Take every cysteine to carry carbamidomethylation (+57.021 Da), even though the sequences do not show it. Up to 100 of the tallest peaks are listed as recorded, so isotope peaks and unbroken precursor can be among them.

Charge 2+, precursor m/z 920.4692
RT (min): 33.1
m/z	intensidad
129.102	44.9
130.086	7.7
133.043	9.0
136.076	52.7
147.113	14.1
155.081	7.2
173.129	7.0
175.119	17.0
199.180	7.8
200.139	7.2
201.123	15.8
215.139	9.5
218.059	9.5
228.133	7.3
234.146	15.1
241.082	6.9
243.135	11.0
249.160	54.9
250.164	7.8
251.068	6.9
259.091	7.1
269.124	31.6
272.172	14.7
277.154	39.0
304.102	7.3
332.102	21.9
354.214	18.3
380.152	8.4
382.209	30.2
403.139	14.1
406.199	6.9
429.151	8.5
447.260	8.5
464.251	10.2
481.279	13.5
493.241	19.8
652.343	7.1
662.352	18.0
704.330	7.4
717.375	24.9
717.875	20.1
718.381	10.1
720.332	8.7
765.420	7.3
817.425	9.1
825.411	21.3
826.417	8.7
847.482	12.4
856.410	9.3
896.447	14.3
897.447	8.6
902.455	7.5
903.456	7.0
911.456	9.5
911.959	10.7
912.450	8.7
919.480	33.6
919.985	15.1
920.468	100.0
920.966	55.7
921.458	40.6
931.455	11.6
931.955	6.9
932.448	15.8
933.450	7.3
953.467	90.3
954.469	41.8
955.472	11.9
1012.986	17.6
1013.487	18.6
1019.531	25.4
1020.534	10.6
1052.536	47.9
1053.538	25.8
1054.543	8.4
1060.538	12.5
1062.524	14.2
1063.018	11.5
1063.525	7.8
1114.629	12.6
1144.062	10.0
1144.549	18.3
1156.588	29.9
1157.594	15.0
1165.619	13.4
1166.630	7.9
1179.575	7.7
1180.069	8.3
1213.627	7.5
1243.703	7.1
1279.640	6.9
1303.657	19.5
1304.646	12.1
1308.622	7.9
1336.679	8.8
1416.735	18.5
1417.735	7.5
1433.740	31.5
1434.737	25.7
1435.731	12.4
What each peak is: 175.12 = y1 | 652.34 = y11-NH3(2+) | 704.33 = y6 | 817.43 = y7 | 856.41 = y14(2+) | 911.46 = parent-H2O(2+) | 911.96 = parent-H2O(2+)+i | 920.47 = parent(2+) | 920.97 = parent(2+)+i | 932.45 = y8 | 933.45 = y8+i | 1060.54 = y9 | 1156.59 = y10-NH3 | 1157.59 = y10-NH3+i | 1303.66 = y11-NH3
Ranked matches:
1. KFEDFLKDIQANESR [90%]
Modified residues: none
Calculated mass: 1838.9163 Da
Precursor mass error: +4.1 ppm
Explained intensity: 19%
Cleavages seen: 6 of 14
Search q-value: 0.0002
Measured neutral mass: 1838.924 Da
Residues whose order the peaks leave open: F2-L6, Q10-S14
Likely also present: YLEPGNLVGAYSQNVSK, 2+, precursor 919.97. Ions: 147.11 = y1 | 234.15 = y2 | 277.15 = b2 | 406.20 = b3 | 825.41 = y7 | 896.45 = y8 | 953.47 = y9 | 1052.54 = y10 | 1165.62 = y11 | 1336.68 = y13 | 1433.74 = y14

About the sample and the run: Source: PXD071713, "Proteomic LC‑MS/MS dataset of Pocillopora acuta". The sample was sourced from Pocillopora acuta. The sample: material: whole larvae (pool of 10); time: planula larva. Enzyme used for proteolysis: trypsin. Mass spectrometer Q Exactive HF, fragmentation HCD.